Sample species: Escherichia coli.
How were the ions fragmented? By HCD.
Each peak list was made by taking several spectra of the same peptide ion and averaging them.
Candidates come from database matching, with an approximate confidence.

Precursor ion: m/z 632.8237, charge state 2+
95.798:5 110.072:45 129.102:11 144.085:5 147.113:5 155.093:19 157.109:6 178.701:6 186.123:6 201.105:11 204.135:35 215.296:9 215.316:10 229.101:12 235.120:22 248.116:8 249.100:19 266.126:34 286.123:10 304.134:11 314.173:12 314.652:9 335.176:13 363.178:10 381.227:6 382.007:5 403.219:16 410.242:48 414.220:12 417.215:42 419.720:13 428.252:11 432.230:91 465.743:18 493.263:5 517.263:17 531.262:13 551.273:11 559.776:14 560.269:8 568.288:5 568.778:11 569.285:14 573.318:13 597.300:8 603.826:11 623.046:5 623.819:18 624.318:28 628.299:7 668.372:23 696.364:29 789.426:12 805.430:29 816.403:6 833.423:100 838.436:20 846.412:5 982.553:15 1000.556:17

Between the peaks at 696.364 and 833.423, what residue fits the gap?
The difference is 137.059, which corresponds to histidine (H), residue mass 137.059.

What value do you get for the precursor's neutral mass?
Result 1263.633 Da; calc: (m/z − 1.00728) × 2.

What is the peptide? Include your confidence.
RTHMAVHPMGK
Certainty: 0.99
Other possibilities: -

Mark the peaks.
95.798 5 ?
110.072 45 imm H
129.102 11 y1-18
144.085 5 ?
147.113 5 y1
155.093 19 ?
157.109 6 ?
178.701 6 ?
186.123 6 y2-18
201.105 11 internal PM-28
204.135 35 y2
215.296 9 ?
215.316 10 ?
229.101 12 internal PM
235.120 22 internal HP
248.116 8 ?
249.100 19 ?
266.126 34 ?
286.123 10 internal PMG
304.134 11 ?
314.173 12 ?
314.652 9 ?
335.176 13 y3
363.178 10 ?
381.227 6 ?
382.007 5 ?
403.219 16 ?
410.242 48 ?
414.220 12 y4-18
417.215 42 b7^2+
419.720 13 ?
428.252 11 ?
432.230 91 y4
465.743 18 b8^2+
493.263 5 ?
517.263 17 ?
531.262 13 b9^2+
551.273 11 ?
559.776 14 b10^2+
560.269 8 b10^2+ 13C
568.288 5 ?
568.778 11 ?
569.285 14 y5
573.318 13 ?
597.300 8 b5
603.826 11 ?
623.046 5 ?
623.819 18 precursor-18^2+
624.318 28 precursor-17^2+
628.299 7 ?
668.372 23 a6
696.364 29 b6
789.426 12 ?
805.430 29 a7
816.403 6 b7-17
833.423 100 b7
838.436 20 ?
846.412 5 ?
982.553 15 ?
1000.556 17 ?

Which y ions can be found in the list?
y1, y2, y3, y4 and y5.

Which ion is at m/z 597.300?
What appears at m/z 597.300 is b5, namely the first 5 residues (RTHMA), charge 1+.